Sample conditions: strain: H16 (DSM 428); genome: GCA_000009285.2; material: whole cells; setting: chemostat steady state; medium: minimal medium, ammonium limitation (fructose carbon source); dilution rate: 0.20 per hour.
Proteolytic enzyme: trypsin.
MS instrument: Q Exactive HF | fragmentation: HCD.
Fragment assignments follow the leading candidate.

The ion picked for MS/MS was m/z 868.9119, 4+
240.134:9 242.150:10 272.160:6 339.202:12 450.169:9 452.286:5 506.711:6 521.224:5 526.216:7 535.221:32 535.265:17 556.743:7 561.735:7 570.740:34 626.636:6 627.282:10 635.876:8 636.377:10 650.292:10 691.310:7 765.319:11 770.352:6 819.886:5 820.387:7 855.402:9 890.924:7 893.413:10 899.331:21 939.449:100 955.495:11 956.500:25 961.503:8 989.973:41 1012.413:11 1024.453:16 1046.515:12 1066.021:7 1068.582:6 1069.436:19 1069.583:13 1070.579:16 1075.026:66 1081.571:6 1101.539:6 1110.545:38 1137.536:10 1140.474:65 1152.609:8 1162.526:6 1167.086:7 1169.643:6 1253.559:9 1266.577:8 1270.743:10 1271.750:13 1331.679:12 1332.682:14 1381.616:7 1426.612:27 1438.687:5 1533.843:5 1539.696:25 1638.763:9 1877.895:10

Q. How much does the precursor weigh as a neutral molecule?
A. 3471.618 Da, where the mass equals 4 times (m/z − 1.00728).

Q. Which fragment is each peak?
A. y5+ 535.265; y6+ 650.292; y7+ 765.319; y8+ 893.413; y9+ 1024.453; y10+ 1137.536; y11+ 1266.577; y12+ 1426.612; y13+ 1539.696; y13++ 770.352; y14+ 1638.763; y14++ 819.886; y15++ 855.402; y16++ 890.924; y17+ 1877.895; y17++ 939.449; y17+++ 626.636; y18++ 989.973; y19++ 1046.515; y20++ 1075.026; y21++ 1110.545; y22++ 1167.086; b9+ 899.331; b9++ 450.169; b10+ 1012.413; b10++ 506.711; b11+ 1069.436; b11++ 535.221; b12+ 1140.474; b12++ 570.740; b13+ 1253.559; b13++ 627.282; b15+ 1381.616; b15++ 691.310; y20-H2O++ 1066.021; y21-H2O++ 1101.539; b11-H2O++ 526.216; b12-H2O++ 561.735; internal-PAA 240.134; internal-LGA 242.150; internal-GLT 272.160; internal-PAAV 339.202; internal-PAAVI 452.286; y14++ isotope 820.387

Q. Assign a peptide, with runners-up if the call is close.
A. AGHTEAGC(cam)DLGALAGLTPAAVIC(cam)EIMKDDGTMAR (prob. 99%)

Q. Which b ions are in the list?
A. b9, b10, b11, b12, b13 and b15.

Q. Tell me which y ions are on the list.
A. y5, y6, y7, y8, y9, y10, y11, y12, y13, y14, y15, y16, y17, y18, y19, y20, y21 and y22.

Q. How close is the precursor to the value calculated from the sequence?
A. From the calculated m/z, 868.9136, an error of -2.0 ppm follows.